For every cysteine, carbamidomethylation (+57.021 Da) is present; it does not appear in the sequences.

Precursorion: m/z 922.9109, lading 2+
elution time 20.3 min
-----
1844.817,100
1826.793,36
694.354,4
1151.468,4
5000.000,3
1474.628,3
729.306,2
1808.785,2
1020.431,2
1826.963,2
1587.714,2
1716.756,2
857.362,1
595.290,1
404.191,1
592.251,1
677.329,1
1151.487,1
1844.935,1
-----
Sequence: QELSHVMYQHDAACR
Confidence: 0.90
Modifications: only the fixed ones
Matched intensity: 73%
Bonds covered: 9 of 14
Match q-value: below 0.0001
Precursor neutral mass: 1843.807 Da
Order not shown by the fragments: S4-H5, D11-R15
What each peak is:
404.191  b7-18^2
592.251  y5
595.290  b5
677.329  b6-17
694.354  b6
729.306  y6
857.362  y7
1020.431  y8
1151.468  y9
1474.628  y12
1587.714  y13
1716.756  y14
1844.817  precursor

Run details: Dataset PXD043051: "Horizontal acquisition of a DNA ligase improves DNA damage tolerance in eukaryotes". This sample is of Adineta vaga origin. The sample: material: whole animal soluble protein extract. Digestion was done with trypsin. Acquisition was done on timsTOF Pro.